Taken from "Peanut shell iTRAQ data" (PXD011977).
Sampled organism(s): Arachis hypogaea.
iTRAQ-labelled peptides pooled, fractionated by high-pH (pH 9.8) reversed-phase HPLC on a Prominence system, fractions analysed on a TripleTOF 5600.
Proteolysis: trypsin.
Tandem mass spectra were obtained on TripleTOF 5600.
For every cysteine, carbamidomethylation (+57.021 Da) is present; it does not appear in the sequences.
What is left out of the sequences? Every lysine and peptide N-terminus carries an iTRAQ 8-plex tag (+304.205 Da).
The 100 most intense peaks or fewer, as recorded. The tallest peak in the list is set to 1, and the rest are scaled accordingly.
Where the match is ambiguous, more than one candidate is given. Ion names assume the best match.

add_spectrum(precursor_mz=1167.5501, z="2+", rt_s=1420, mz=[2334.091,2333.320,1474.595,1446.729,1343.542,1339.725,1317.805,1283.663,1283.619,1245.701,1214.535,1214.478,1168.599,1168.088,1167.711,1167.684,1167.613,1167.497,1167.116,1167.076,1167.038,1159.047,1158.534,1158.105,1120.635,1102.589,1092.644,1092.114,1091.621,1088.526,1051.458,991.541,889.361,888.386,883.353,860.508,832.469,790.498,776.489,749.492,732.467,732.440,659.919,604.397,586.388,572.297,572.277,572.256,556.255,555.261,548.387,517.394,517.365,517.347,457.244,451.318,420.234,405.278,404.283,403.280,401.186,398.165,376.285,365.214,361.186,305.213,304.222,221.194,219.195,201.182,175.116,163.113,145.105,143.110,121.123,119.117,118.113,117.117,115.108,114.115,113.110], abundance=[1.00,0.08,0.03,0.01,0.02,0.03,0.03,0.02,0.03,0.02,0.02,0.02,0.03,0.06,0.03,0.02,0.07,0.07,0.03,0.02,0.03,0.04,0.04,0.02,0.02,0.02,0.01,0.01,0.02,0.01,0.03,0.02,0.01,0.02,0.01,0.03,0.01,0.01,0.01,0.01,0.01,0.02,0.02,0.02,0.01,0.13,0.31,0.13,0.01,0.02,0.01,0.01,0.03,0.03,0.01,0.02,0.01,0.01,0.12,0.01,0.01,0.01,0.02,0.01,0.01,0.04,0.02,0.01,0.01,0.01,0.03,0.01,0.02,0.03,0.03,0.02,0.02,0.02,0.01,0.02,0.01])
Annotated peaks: tag reporter at 113.110 | tag reporter at 114.115 | tag reporter at 115.108 | tag reporter at 117.117 | tag reporter at 118.113 | tag reporter at 119.117 | tag reporter at 121.123 | y(1) at 175.116 | whole tag at 305.213 | y(3) at 361.186 | a(1) at 376.285 | int DPNA at 398.165 | b(1) at 404.283 | int LSQQ at 457.244 | b(2) at 517.365 | y(5)-NH3 at 555.261 | y(5) at 572.277 | b(3)-H2O at 586.388 | b(3) at 604.397 | b(4) at 732.467 | b(5) at 860.508 | y(8) at 888.386 | b(6) at 991.541 | y(9) at 1051.458 | b(7)-H2O at 1102.589 | b(7) at 1120.635 | p-H2O++ at 1158.534 | p-H2O++ isotope at 1159.047 | y(10) at 1214.535 | b(8) at 1283.663 | y(11) at 1343.542 | b(9) at 1446.729 | y(12) at 1474.595 | p at 2334.091
Peptide: VLSQQMEYYSNDPNADR, 99%
Modifications: only the fixed ones
Chemical formula: C92[13C]7H152N27[15N]O35S
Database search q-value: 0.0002
Measured neutral mass: 2333.086 Da
Order not shown by the fragments: S10-D12, P13-N14, A15-D16